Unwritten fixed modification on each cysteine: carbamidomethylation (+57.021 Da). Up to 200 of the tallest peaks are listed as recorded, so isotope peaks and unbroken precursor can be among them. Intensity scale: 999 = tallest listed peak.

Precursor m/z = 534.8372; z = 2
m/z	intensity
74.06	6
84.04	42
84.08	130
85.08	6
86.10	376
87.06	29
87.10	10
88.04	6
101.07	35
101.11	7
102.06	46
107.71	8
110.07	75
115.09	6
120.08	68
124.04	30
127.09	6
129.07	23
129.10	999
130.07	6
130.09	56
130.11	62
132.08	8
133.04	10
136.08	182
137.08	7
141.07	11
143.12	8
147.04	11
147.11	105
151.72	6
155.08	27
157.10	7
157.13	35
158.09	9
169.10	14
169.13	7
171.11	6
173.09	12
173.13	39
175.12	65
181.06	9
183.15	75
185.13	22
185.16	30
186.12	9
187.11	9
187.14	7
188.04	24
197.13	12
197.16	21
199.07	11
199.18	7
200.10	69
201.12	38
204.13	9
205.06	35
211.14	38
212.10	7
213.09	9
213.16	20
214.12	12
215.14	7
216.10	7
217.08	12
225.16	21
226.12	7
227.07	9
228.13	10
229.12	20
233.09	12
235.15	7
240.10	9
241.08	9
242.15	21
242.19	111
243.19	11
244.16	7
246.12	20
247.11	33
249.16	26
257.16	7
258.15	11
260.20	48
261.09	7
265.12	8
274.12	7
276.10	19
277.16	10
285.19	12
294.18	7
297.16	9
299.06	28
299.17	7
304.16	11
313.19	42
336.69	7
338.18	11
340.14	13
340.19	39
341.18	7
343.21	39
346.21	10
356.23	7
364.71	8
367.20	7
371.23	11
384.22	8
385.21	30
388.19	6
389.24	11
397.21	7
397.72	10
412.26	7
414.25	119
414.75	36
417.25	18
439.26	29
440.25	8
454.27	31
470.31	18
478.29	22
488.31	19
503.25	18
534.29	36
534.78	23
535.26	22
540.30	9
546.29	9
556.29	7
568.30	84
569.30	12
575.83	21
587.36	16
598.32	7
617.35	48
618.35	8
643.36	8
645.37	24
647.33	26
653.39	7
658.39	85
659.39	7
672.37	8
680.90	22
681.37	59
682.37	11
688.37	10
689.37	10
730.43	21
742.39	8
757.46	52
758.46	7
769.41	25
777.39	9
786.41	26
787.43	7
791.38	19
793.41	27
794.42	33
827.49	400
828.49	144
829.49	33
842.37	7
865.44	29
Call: LKPIEVELK - 99%
Calculated monoisotopic mass: 1067.6590 Da
Intensity explained: 54%
Protein: GOLD domain-containing protein (100114539, A0A7M7J2I1)
Location: 135-143
Measured neutral mass: 1067.660 Da
Order taken from the database: none
Assignments: immonium E-H2O (84.04); immonium K-NH3 (84.08); immonium K-NH3 iso1 (85.08); immonium L/I (86.10); immonium L/I iso1 (87.10); immonium K (101.11); immonium E (102.06); y1-H2O (129.10); y1-NH3 (130.09); y1-H2O iso1 (130.11); y1 (147.11); b2-NH3 (225.16); b2 (242.19); b2 iso1 (243.19); y2 (260.20); int PIE (340.19); y3-H2O (371.23); y3 (389.24); y7++ (414.25); y7++ iso1 (414.75); int PIEV (439.26); int PIEV iso1 (440.25); y8++ (478.29); y4 (488.31); int PIEVE (568.30); int PIEVE iso1 (569.30); y5 (617.35); y5 iso1 (618.35); y6 (730.43); y7 (827.49); y7 iso1 (828.49); y7 iso2 (829.49)
Probably co-isolated: GAALVAAVAAQK, 2+, precursor 535.32. Ions: b2 (129.07); b3 (200.10); b4 (313.19); y3 (346.21); b5 (412.26); y4 (417.25); y7 (658.39); y8 (757.46)

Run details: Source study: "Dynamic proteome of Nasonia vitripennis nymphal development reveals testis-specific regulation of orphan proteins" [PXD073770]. The sample was sourced from Nasonia vitripennis. The digestion used trypsin. The experiment used Q Exactive HF as its mass spectrometer.